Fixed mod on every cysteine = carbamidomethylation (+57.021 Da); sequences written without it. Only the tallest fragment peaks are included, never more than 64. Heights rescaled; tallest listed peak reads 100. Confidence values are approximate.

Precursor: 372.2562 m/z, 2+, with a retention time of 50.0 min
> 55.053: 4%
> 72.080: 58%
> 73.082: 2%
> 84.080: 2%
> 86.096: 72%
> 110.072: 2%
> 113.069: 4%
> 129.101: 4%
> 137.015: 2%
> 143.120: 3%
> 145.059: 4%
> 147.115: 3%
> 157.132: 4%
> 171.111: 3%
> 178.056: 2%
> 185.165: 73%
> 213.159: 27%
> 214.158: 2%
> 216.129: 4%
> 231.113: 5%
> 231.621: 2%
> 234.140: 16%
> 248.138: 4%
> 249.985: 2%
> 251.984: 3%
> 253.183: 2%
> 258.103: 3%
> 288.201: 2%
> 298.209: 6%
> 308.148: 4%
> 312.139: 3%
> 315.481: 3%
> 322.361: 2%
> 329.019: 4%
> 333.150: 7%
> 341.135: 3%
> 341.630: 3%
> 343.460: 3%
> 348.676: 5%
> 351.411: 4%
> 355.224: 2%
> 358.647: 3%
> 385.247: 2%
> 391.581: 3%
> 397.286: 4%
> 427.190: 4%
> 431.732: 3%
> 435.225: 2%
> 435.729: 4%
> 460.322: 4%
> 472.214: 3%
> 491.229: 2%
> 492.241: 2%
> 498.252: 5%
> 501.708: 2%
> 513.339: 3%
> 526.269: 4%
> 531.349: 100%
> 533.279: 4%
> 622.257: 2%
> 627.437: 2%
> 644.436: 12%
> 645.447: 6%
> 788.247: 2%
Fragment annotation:
147.115	y(1) +K
531.349	y(5)
644.436	y(6) +I
213.159	b(2) +VI
397.286	b(4) +AL
129.101	y(1)-H2O
513.339	y(5)-H2O
185.165	a(2)
385.247	internal-ALLS
72.080	immonium V
84.080	immonium K-NH3
86.096	immonium L/I
73.082	immonium V 13C
Putative IDs:
#1 VIALLSK: good, 85%
Elemental formula: C35H66N8O9; Neutral mass: 742.498 Da; Residues whose order the peaks leave open: A3-L4, L5-S6

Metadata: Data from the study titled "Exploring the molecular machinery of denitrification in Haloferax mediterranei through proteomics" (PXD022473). The biological material was derived from Haloferax mediterranei ATCC 33500. Experimental condition: strain: R-4 (ATCC 33500); material: membrane fraction (detergent micelles); genotype: wild type; treatment: anaerobic with 50 mM nitrate (denitrifying); time: 6 days anaerobic incubation; medium: 20% salt water with 0.5% yeast extract; extract: Triton X-100 solubilised membrane proteins; method: reversed-phase peptide LC, positive ESI QTOF, Auto MS/MS. The digest was prepared with trypsin. Fragmentation | CID.